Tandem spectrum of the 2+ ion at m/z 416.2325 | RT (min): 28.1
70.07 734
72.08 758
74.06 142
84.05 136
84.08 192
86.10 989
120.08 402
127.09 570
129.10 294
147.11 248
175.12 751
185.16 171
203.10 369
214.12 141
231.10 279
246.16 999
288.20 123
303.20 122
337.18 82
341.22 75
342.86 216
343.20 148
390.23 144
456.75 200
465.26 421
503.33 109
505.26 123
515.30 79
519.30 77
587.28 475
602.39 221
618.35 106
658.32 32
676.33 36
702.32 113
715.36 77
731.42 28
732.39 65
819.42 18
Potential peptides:
- VNISDGVK (confidence 99%)
Modified residues: none | Calculated monoisotopic mass: 830.4498 Da | Mass error: +0.8 ppm | Share of listed intensity explained: 30% | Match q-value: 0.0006 | Neutral mass: 830.450 Da | Order not fixed by the main ion series: S4-D5, G6-V7
Peak annotations: 72.08 (imm V); 84.08 (imm K-17); 86.10 (imm L/I); 129.10 (y1-18); 147.11 (y1); 214.12 (b2); 303.20 (y3); 505.26 (y5); 618.35 (y6); 715.36 (y7-17); 732.39 (y7)

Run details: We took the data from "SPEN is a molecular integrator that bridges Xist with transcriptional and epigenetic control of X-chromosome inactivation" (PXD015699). The biological material was derived from Mus musculus. Conditions of this sample: material: nuclear extract; extract: GFP-trap immunoprecipitate. The peptides come from proteins digested with trypsin. MS2 spectra: HCD, acquired on Q Exactive HF-X.